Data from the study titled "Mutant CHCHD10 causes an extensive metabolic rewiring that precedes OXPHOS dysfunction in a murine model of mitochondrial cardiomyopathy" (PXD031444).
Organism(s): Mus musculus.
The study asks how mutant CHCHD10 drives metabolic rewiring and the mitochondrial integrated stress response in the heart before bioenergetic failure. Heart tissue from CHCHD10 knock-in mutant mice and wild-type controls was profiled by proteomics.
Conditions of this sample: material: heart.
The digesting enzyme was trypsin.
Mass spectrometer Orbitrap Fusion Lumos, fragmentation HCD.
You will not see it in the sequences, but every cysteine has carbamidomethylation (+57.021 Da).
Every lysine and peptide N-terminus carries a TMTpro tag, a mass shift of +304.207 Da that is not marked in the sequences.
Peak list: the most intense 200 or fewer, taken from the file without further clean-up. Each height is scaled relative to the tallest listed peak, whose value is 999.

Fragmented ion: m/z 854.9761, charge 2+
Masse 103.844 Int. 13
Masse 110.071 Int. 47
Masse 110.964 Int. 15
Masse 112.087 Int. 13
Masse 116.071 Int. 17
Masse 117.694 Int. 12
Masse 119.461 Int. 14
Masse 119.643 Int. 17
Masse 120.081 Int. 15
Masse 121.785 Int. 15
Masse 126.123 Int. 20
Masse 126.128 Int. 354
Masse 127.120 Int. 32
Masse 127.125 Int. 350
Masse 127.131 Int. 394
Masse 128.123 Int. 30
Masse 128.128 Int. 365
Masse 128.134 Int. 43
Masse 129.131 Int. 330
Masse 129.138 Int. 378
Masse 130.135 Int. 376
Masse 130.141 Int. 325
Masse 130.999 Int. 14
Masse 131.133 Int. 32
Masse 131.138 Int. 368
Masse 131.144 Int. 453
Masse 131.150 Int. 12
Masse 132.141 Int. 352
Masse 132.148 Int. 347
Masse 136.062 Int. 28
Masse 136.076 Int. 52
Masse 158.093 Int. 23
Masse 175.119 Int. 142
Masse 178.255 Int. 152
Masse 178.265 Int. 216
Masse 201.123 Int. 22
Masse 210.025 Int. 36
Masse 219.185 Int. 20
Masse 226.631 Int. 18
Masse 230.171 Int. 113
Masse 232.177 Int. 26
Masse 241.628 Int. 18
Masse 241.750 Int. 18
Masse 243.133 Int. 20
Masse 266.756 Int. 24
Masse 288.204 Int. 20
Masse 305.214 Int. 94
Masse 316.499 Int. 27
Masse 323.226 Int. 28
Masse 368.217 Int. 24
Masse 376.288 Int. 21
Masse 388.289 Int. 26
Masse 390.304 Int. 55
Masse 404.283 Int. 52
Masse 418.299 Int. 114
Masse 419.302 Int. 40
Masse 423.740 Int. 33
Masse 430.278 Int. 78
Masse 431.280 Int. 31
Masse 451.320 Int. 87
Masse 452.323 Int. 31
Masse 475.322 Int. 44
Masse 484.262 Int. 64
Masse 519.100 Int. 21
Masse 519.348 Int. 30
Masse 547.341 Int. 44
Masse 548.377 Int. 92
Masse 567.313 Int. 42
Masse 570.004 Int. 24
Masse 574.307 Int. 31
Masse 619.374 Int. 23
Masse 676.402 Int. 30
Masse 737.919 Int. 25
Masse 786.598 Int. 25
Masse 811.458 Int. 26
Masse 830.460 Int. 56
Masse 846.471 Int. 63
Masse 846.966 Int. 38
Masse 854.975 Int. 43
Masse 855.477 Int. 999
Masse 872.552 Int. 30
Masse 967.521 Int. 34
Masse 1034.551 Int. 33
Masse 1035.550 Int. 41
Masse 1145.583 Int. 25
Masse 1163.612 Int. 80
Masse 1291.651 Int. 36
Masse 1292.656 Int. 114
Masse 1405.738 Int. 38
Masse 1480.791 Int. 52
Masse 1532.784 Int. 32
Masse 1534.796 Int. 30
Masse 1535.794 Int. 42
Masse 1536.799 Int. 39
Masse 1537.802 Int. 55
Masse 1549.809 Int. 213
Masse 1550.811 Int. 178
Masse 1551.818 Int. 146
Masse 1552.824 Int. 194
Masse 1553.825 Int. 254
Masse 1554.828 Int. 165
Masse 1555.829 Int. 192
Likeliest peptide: LEQTSSSLEAALR (0.99)
Molecular formula: C66[13C]7H126N18[15N]2O26
Calculated mass: 1707.9328 Da
Precursor error: +2.9 ppm
Explained intensity: 54%
Species: Mus musculus
Order not fixed by the main ion series: T4-S5, S6-E9
Assignments: R-17 immonium 112.09, tag reporter 126.12, tag reporter 126.13, tag reporter 127.12, tag reporter 127.13, tag reporter 127.13, tag reporter 128.12, tag reporter 128.13, tag reporter 128.13, tag reporter 129.13, tag reporter 129.14, tag reporter 130.14, tag reporter 130.14, tag reporter 131.13, tag reporter 131.14, tag reporter 131.14, tag reporter 131.15, tag reporter 132.14, tag reporter 132.15, y1-17 158.09, y1 175.12, y2 288.20, intact tag 305.21, a1 390.30, b1 418.30, b1+i 419.30, y8^2 423.74, y4 430.28, y4+i 431.28, a2 519.35, b2 547.34, y8 846.47, precursor^2 854.98, y10 1034.55, y10+i 1035.55, y11-17 1145.58, y12 1291.65